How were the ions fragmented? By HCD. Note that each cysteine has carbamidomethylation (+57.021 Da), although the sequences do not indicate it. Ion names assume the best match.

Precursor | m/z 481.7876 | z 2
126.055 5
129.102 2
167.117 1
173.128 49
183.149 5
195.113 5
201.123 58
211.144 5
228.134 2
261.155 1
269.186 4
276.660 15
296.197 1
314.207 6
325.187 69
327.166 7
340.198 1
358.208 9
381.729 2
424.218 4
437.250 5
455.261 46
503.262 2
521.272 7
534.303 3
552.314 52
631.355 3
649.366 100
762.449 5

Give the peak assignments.
649.366	y7
325.187	y7^2+
201.123	b2
552.314	y6
173.128	a2
455.261	y5
276.660	y6^2+
358.208	y4
314.207	b3
183.149	internal LP-CO
195.113	internal PP
762.449	y8
211.144	internal LP
228.134	y5^2+
129.102	y1-H2O
503.262	internal PPPPGG
381.729	y8^2+
167.117	internal PP-CO
261.155	y3
296.197	b3-H2O
340.198	y4-H2O

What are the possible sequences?
SLLPPPPGGK, 0.99

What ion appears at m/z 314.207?
What appears at m/z 314.207 is b3, namely the first 3 residues (SLL), charge 1+.

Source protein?
Adaptin ear-binding coat-associated protein 1 (NECAP1, Q8NC96), residues 185 to 194; it is shared, with other genes numbering 1.